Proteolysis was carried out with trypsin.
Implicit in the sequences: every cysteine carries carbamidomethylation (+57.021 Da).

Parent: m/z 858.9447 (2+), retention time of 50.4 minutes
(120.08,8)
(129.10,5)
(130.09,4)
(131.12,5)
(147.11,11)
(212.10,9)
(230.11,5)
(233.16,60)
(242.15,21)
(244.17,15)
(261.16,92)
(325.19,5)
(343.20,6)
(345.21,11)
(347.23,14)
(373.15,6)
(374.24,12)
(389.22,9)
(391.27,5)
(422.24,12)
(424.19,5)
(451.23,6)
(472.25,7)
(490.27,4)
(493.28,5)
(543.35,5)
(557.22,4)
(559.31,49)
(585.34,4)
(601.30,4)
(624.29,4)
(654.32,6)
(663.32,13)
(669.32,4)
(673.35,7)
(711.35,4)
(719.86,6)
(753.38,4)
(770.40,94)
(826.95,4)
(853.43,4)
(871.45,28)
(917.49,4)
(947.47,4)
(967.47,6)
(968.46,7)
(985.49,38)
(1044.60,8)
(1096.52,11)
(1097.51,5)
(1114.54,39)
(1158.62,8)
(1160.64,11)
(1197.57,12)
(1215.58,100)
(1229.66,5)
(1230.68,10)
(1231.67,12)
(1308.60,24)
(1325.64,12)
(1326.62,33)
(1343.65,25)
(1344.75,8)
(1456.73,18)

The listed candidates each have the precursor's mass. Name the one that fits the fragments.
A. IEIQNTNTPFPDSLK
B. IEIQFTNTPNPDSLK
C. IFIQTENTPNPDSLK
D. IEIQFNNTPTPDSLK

C, namely IFIQTENTPNPDSLK.

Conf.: 0.99
Fragment ions: 147.11 (y1), 347.23 (y3), 559.31 (y5), 673.35 (y6), 770.40 (y7), 871.45 (y8), 985.49 (y9), 1114.54 (y10), 1215.58 (y11), 1343.65 (y12), 1456.73 (y13), 261.16 (b2), 374.24 (b3), 947.47 (b8), 129.10 (y1-H2O), 130.09 (y1-NH3), 753.38 (y7-NH3), 968.46 (y9-NH3), 1096.52 (y10-H2O), 1097.51 (y10-NH3), 1197.57 (y11-H2O), 1326.62 (y12-NH3), 663.32 (y12-H2O++), 719.86 (y13-H2O++), 585.34 (b5-H2O), 233.16 (a2), 212.10 (int(PN)), 230.11 (int(QT)), 242.15 (int(IQ)), 325.19 (int(IQT-H2O)), 343.20 (int(IQT)), 389.22 (int(FIQ)), 424.19 (int(PNPD)), 490.27 (int(FIQT)), 624.29 (int(PNPDSL))